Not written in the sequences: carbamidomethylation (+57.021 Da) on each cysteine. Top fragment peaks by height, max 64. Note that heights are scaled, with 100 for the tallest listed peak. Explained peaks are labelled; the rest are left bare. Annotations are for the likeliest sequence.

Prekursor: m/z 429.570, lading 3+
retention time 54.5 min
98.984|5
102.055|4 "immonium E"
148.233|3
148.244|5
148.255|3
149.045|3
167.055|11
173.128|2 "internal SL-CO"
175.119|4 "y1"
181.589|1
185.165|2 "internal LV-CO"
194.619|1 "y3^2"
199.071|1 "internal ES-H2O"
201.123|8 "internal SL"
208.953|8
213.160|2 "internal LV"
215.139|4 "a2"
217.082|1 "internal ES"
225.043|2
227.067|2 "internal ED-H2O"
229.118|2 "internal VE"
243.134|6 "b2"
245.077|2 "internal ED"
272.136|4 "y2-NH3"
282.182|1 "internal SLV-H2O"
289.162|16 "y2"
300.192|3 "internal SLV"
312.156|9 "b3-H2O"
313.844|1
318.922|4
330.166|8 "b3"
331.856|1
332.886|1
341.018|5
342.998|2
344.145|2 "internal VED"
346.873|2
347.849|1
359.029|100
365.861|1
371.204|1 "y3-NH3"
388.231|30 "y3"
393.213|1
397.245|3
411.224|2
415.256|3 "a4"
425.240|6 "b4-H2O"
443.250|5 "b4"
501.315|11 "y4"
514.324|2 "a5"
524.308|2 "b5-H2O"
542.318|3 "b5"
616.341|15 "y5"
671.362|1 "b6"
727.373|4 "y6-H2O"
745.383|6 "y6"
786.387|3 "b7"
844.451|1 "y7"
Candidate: LESLVEDLVNR, 0.99
Mods: none | Intensity explained: 52% | Bonds covered: 9 of 10 | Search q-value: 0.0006 | Measured neutral mass: 1285.688 Da | Order not shown by the fragments: L1-E2

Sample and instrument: The sample was digested using trypsin. Instrument of acquisition: Orbitrap Eclipse.